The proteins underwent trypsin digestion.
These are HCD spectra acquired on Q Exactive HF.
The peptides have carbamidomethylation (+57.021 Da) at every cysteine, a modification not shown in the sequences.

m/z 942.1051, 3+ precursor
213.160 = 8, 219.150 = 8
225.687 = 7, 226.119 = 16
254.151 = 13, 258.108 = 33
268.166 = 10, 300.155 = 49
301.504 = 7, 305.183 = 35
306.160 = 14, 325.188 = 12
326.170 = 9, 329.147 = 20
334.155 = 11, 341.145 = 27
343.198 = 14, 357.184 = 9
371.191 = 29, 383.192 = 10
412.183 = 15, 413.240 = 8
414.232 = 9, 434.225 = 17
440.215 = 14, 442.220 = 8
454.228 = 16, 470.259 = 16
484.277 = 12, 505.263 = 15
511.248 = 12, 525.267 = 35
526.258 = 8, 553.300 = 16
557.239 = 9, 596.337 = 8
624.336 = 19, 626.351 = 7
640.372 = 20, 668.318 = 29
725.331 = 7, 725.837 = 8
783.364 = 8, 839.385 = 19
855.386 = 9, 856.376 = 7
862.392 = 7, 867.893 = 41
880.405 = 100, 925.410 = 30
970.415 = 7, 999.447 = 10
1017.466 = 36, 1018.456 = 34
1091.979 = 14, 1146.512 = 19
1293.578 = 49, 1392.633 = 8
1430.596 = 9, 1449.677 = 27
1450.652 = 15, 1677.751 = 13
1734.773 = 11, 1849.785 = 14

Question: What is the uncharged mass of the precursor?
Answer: From (m/z − 1.00728) × 3 we get 2823.293 Da.

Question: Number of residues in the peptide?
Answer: Its length is 26 residues.

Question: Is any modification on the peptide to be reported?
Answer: The answer is yes: deamidation on N10.

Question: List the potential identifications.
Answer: LADAATVFWN(deam)GPMGVFEHPDYAEGTK (prob. 99%)

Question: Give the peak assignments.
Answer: 305.183: y3, 434.225: y4, 505.263: y5, 668.318: y6, 783.364: y7, 880.405: y8, 1017.466: y9, 1146.512: y10, 1293.578: y11, 1392.633: y12, 1449.677: y13, 725.331: y13²⁺, 1677.751: y15, 839.385: y15²⁺, 1734.773: y16, 867.893: y16²⁺, 1849.785: y17, 925.410: y17²⁺, 1018.456: y18²⁺, 1091.979: y19²⁺, 300.155: b3, 371.191: b4, 862.392: y8-H2O, 999.447: y9-H2O, 525.267: b6-H2O, 624.336: b7-H2O, 343.198: a4, 258.108: internal ADA, 306.160: internal FW-CO, 329.147: internal ADAA, 334.155: internal FW, 725.837: y13²⁺ isotope

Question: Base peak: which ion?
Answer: m/z 880.405 corresponds to y8, i.e. the last 8 residues (PDYAEGTK), charge 1+.